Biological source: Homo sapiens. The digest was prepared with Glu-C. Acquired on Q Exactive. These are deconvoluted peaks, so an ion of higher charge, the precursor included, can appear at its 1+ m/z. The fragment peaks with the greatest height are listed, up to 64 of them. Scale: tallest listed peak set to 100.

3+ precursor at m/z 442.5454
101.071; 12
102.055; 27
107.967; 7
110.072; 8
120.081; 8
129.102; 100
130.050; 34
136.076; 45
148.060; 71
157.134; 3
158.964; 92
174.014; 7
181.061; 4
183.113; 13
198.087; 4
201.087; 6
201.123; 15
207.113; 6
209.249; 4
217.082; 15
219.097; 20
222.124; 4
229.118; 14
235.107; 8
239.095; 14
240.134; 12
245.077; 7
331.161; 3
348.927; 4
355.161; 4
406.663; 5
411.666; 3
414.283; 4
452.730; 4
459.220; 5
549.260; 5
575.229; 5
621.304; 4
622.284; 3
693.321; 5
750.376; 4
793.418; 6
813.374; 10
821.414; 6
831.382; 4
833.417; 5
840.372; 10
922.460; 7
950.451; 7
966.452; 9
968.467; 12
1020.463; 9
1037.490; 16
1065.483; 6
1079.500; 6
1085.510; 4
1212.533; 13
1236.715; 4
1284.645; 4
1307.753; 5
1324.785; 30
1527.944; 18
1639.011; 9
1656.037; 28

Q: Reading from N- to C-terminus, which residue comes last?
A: Glutamate, symbol E.

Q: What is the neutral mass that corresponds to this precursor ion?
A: Take the m/z, subtract 1.00728, multiply what remains by 3, and you get 1324.614 Da.

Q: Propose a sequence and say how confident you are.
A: LDEKSDKQYAE (almost certain)

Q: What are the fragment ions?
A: 101.071 immonium Q | 102.055 immonium E | 130.050 y1-H2O | 136.076 immonium Y | 148.060 y1 | 201.087 y2-H2O | 201.123 a2 | 219.097 y2 | 229.118 b2 | 331.161 internal-KSD | 459.220 internal-SDKQ | 549.260 y9^2+ | 840.372 y7 | 950.451 y8-H2O | 968.467 y8 | 1079.500 y9-H2O | 1212.533 y10

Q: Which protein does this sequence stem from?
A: Leucine-rich repeat flightless-interacting protein 2 (LRRFIP2, Q9Y608), residues 292 to 302.

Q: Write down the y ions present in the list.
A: y1, y2, y7, y8, y9 and y10.

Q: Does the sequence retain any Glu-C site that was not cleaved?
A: Yes, 1; the enzyme did not cut after E3.